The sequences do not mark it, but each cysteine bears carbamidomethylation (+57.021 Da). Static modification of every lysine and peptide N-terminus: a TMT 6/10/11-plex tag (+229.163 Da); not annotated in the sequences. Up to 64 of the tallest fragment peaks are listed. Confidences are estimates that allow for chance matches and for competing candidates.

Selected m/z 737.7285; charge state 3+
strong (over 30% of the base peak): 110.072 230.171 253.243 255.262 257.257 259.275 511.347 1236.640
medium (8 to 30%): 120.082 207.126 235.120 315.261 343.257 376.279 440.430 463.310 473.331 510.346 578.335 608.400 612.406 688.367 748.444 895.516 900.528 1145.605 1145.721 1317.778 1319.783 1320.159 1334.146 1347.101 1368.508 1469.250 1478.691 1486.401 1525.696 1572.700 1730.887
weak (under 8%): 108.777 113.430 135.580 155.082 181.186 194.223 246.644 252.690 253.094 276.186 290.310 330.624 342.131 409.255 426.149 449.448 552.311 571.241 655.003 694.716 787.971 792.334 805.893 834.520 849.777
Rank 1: LPAPHETPEDFGLDSK
Estimated probability: 99%
Modified residues: only the fixed ones; Calculated monoisotopic mass: 2210.1625 Da; Precursor error: +0.5 ppm; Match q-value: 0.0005; Protein match: Alpha-1,4 glucan phosphorylase (MGAL_10B047227, A0A8B6CW94); Taxon: Mytilus galloprovincialis; Precursor neutral mass: 2210.164 Da
Fragment annotation: {"y1 +K": 376.279, "y2 +S": 463.310, "y3 +D": 578.335, "y5 +GL": 748.444, "y6 +F": 895.516, "y9 +PED": 1236.640, "b1 +L": 343.257, "b3 +PA": 511.347, "b4 +P": 608.400, "a1": 315.261, "internal-PED": 342.131, "H immonium": 110.072, "F immonium": 120.082, "cleaved tag": 230.171}

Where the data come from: Sample species: Mytilus galloprovincialis. Gill proteins extracted in urea/thiourea/CHAPS, pooled (4 gills), acetone-precipitated, reduced, alkylated, trypsin-digested, TMT6plex-labelled, high-pH reversed-phase fractionated (8 fractions); nanoLC-MS/MS on an LTQ Orbitrap Elite. The sample: run type: fraction series; material: gills; mixed conditions: control, solvent control (acetone) and TDCPP 10 µg/L at 7 and 28 days; extract: high pH reversed-phase peptide fraction; fraction: fraction 4. Digestion: trypsin. The instrument was LTQ Orbitrap Elite.